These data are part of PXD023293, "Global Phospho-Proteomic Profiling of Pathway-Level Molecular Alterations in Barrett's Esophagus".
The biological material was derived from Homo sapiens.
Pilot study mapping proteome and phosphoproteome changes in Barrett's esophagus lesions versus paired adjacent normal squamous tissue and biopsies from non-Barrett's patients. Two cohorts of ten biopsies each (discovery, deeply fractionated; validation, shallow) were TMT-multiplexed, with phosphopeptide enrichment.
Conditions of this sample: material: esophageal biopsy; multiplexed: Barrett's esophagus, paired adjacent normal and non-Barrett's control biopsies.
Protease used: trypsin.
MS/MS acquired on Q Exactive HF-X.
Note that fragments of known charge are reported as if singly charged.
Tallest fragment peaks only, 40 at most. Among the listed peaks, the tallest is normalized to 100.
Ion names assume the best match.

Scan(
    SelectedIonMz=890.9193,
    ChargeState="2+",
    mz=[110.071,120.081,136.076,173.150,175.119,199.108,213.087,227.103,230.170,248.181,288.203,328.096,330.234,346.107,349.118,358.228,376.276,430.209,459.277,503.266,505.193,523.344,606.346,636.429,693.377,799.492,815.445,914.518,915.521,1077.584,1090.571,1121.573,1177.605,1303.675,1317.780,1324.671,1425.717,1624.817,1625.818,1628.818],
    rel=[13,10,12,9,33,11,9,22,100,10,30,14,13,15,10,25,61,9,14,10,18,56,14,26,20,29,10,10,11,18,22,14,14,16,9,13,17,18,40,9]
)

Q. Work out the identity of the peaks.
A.
y1	376.276
y2	523.344
y3	636.429
y4	799.492
y5	914.518
y6	1077.584
y8	1303.675
b3-H2O	346.107
int. SM(+15.99)N	349.118
int. PEYD	505.193
Imm-F	120.081
Imm-Y	136.076
tag ion	230.170
y5 13C	915.521

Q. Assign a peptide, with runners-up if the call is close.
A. (+42.01)-SSM(+15.99)NPEYDYLFK(+229.16), 99%

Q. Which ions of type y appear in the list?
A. y1, y2, y3, y4, y5, y6 and y8.

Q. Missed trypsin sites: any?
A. None present.

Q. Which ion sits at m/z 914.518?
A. That's y5 at m/z 914.518, in other words the last 5 residues (DYLFK), charge 1+.

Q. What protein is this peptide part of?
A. Ras-related protein Rab-1A (RAB1A, P62820), residues 2 to 13.